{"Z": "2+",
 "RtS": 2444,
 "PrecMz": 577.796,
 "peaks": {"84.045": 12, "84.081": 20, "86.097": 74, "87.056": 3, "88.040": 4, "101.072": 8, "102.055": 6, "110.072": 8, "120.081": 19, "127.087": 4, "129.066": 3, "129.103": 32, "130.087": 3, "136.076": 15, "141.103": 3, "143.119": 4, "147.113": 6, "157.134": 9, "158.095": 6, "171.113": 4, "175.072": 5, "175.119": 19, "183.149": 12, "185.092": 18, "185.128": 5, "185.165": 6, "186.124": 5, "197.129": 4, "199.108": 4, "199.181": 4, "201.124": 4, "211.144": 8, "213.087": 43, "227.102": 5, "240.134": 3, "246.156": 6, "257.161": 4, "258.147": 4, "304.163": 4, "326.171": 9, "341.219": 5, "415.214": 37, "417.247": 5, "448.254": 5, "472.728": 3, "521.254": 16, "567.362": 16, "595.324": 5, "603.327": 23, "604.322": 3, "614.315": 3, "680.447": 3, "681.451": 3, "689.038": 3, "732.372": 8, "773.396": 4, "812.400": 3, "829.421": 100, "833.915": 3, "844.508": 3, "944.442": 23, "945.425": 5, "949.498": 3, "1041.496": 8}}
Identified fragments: [(175.119, "y1 +R"), (304.163, "y2 +E"), (417.247, "y3 +L"), (603.327, "y4 +W"), (732.372, "y5 +E"), (829.421, "y6 +P"), (415.214, "y6++"), (944.442, "y7 +D"), (472.728, "y7++"), (1041.496, "y8 +P"), (521.254, "y8++"), (211.144, "b2 +LP"), (326.171, "b3 +D"), (158.095, "y1-NH3"), (812.400, "y6-NH3"), (183.149, "a2"), (185.092, "internal PD-CO"), (199.108, "internal PE-CO"), (213.087, "internal PD"), (227.102, "internal PE"), (84.045, "imm E-H2O"), (86.097, "imm L/I"), (88.040, "imm D"), (102.055, "imm E")]
Proposed peptide: LPDPEWLER
P(correct): 99%
Not ruled out: nothing close
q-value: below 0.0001
Observed mass: 1153.577 Da

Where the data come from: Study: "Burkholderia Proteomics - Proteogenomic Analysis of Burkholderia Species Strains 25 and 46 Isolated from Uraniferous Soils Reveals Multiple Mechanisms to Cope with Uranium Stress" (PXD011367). Sample origin: Burkholderia sp. H5.7(2011). The sample: strain: SRS-46; genome: SAMN08567954; material: cells; treatment: untreated (no uranium); dose: 0 µM uranium; time: 1 day; medium: 4 M medium with 0.04% yeast extract. Digestion was done with trypsin. Acquisition instrument: Q Exactive.